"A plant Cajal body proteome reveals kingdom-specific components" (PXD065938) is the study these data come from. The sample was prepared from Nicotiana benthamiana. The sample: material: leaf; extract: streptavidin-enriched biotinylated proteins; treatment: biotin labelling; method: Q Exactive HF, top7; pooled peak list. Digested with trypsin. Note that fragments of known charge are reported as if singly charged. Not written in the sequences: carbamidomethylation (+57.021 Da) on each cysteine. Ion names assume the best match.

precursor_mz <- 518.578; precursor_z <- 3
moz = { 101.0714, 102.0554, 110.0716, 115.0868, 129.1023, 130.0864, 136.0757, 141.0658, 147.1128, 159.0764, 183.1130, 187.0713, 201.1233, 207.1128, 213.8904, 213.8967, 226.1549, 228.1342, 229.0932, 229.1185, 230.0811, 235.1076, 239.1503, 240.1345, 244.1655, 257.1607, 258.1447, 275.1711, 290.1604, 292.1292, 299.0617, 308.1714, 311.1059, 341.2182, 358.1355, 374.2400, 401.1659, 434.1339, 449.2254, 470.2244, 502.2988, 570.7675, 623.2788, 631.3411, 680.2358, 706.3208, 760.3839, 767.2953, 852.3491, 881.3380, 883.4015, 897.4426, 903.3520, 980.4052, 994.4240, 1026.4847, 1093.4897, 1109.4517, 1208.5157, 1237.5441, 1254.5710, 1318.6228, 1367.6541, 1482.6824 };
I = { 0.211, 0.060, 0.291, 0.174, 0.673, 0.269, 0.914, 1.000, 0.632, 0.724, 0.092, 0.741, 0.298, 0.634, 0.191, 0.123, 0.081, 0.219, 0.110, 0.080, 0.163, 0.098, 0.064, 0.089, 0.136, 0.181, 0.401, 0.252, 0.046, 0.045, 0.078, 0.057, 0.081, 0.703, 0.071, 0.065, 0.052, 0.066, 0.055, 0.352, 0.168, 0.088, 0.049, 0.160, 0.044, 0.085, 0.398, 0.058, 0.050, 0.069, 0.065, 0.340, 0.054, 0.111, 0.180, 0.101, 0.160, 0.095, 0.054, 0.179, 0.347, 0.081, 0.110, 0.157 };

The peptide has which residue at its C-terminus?
Lysine, K.

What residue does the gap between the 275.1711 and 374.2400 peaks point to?
The peaks are 99.0689 apart, matching valine (V) with residue mass 99.0684.

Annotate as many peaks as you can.
147.1128 is y(1) | 275.1711 is y(2) | 374.2400 is y(3) | 502.2988 is y(5) | 631.3411 is y(6) | 760.3839 is y(7) | 897.4426 is y(8) | 449.2254 is y(8)²⁺ | 1026.4847 is y(9) | 570.7675 is y(10)²⁺ | 1254.5710 is y(11) | 1367.6541 is y(12) | 1482.6824 is y(13) | 187.0713 is b(2) | 1109.4517 is b(10) | 129.1023 is y(1)-H2O | 130.0864 is y(1)-NH3 | 257.1607 is y(2)-H2O | 258.1447 is y(2)-NH3 | 1237.5441 is y(11)-NH3 | 159.0764 is a(2) | 201.1233 is int. DL-CO | 228.1342 is int. LN | 229.0932 is int. NN | 229.1185 is int. DL | 358.1355 is int. NNE | 101.0714 is imm. Q | 102.0554 is imm. E | 110.0716 is imm. H

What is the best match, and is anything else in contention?
ADLNNEHEEGAVQK
How sure: 99%
Other contenders: none in contention

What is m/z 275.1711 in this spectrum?
m/z: 275.1711 | Ion: y(2) | Description: the last 2 residues (QK), charge 1+